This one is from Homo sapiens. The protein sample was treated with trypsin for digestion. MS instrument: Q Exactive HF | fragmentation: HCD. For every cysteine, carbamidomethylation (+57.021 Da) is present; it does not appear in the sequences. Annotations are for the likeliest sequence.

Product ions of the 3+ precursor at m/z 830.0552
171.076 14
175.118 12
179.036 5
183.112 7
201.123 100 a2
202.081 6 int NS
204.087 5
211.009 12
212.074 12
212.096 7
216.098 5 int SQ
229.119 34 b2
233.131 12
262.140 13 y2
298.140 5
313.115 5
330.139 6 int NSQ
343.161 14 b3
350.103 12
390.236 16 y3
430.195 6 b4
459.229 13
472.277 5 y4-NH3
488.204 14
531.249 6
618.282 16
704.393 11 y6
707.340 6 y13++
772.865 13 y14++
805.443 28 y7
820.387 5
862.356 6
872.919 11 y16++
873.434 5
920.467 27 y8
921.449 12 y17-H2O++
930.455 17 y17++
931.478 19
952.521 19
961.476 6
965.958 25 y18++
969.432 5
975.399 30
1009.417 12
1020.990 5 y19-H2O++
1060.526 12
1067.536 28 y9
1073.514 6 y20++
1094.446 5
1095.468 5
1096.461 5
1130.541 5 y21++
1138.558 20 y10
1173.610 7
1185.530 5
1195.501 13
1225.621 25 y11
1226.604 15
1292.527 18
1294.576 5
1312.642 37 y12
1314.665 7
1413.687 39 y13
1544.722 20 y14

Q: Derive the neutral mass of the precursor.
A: From (m/z − 1.00728) × 3 we get 2487.144 Da.

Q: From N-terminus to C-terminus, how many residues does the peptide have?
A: It contains 23 residues.

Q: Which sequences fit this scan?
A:
  DLNSQADSLMTSSAFDTSQVKDK	confident

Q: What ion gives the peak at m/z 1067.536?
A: For m/z 1067.536, the assignment is y9: the last 9 residues (FDTSQVKDK), charge 1+.